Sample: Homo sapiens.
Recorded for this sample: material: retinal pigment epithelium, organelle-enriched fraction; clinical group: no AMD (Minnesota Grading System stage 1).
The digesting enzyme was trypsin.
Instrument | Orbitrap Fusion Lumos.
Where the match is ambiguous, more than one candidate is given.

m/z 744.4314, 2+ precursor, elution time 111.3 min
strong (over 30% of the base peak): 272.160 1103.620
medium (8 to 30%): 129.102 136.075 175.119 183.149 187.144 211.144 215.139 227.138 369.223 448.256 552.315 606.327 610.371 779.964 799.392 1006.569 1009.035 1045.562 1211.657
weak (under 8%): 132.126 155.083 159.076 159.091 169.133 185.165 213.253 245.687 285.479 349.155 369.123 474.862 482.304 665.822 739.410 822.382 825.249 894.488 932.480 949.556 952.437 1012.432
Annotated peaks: {"155.08": "internal-PG", "159.08": "b2", "175.12": "y1", "183.15": "internal-LP-CO", "211.14": "internal-LP", "272.16": "b3", "369.22": "y3", "552.32": "y10++", "610.37": "y5", "739.41": "y6", "1006.57": "y9", "1103.62": "y10"}
Candidates, best first:
#1 SALLPGPLELQPPR: 99%
Molecular formula: C68H114N18O19
Precursor error: -1.7 ppm
Intensity explained: 51%
Bonds covered: 8 of 13
Source protein: Phosphatidylinositol 3,4,5-trisphosphate 5-phosphatase 2 (INPPL1, O15357)
Protein positions: 1143-1156
Neutral mass: 1486.848 Da
Order not shown by the fragments: S1-A2, G6-L8, L10-Q11